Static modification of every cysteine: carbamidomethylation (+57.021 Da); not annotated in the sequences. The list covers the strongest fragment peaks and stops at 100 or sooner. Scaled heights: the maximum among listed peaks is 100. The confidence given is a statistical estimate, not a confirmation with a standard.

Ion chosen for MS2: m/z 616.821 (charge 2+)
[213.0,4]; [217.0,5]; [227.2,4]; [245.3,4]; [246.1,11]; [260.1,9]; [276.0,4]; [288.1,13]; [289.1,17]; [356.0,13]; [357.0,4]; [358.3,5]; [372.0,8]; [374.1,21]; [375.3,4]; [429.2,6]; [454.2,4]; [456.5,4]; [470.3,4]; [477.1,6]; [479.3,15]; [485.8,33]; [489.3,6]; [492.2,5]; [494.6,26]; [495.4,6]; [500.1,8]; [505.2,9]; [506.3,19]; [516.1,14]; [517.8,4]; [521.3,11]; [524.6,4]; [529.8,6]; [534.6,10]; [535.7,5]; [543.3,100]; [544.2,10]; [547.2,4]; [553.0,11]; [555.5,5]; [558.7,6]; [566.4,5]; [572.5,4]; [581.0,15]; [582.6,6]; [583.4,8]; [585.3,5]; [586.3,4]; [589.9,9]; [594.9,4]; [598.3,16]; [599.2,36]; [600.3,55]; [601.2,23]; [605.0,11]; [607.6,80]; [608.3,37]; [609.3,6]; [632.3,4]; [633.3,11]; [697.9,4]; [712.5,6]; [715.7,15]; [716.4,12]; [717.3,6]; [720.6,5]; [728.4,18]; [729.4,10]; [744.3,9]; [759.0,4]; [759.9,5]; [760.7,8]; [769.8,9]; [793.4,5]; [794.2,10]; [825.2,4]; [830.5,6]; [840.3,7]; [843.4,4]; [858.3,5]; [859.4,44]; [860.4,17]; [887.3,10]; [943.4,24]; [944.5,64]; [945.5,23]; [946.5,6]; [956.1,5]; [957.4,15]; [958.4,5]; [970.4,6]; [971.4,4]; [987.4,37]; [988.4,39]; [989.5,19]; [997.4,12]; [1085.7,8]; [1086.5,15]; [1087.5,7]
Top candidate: FPEMKPQEVK
Confidence: 99%
Molecular formula: C56H89N13O16S | Calculated mass: 1231.6271 Da | Bonds covered: 8 of 9 | Source protein: Profilin (KP509_06G066200, Q8L8C7) | Position in protein: 41-50 | Organism: Ceratopteris richardii | Neutral mass: 1231.627 Da
Peak assignments:
  246.1 y2
  356.0 b3-H2O
  357.0 b3-H2O isotope
  374.1 b3
  477.1 a4
  494.6 y8++ or b8++
  505.2 b4
  543.3 y9++
  600.3 y5
  601.2 y5 isotope
  607.6 precursor-H2O++
  633.3 b5
  728.4 y6
  729.4 y6 isotope
  840.3 b7-H2O
  858.3 b7
  859.4 y7
  860.4 y7 isotope
  987.4 b8
  988.4 y8
  989.5 y8 isotope
  1086.5 b9
  1087.5 b9 isotope

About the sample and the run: organism=Ceratopteris richardii. Conditions of this sample: run type: fraction series; material: frond extract; extract: native extract, size exclusion chromatography. Enzyme used for proteolysis: trypsin. For these measurements the instrument was Orbitrap Fusion. Fragment masses are of low resolution, good to about 0.5 m/z.